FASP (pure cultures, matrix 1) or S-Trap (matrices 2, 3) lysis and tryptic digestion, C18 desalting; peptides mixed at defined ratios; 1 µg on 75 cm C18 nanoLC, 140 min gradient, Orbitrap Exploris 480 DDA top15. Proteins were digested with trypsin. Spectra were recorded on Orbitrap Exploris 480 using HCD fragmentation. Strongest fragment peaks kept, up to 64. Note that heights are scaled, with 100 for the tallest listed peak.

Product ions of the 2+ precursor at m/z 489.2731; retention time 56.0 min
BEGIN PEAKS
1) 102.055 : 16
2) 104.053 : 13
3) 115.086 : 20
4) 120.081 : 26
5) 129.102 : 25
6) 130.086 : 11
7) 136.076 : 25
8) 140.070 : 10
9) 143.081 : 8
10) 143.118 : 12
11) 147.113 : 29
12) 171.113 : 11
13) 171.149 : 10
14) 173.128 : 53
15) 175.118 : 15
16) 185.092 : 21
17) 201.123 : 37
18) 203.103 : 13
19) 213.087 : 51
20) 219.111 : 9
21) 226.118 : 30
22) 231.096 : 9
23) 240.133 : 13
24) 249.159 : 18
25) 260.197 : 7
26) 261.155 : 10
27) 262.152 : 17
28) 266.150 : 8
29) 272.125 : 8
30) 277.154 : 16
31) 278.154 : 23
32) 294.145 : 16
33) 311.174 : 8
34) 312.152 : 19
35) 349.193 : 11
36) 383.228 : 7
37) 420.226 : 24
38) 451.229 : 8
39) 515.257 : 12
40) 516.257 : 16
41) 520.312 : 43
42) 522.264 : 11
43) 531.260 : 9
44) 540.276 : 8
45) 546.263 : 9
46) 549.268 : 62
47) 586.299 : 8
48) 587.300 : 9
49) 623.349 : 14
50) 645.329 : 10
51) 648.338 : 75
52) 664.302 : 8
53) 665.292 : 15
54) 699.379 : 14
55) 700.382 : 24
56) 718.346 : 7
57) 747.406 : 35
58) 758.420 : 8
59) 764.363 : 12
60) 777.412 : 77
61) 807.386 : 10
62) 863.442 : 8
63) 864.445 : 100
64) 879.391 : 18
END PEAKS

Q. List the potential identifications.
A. LSGAEPYLK
Est. probability: 90%
Alternatives: nothing close

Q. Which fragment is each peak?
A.
864.445,y8
777.412,y7
173.128,a2
520.312,y4
201.123,b2
147.113,y1
136.076,imm(Y)
129.102,y1-H2O
102.055,imm(E)
240.133,b3-H2O
130.086,y1-NH3
311.174,b4-H2O
260.197,y2
718.346,b7

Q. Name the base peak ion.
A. The m/z 864.445 peak is y8, meaning the last 8 residues (SGAEPYLK), charge 1+.

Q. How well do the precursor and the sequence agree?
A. The m/z calculates to 489.2687, so the error is +8.9 ppm.

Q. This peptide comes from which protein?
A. Lytic transglycosylase (RL3329, Q1ME11, Rhizobium johnstonii), residues 333 to 341 (shared; other genes: 13).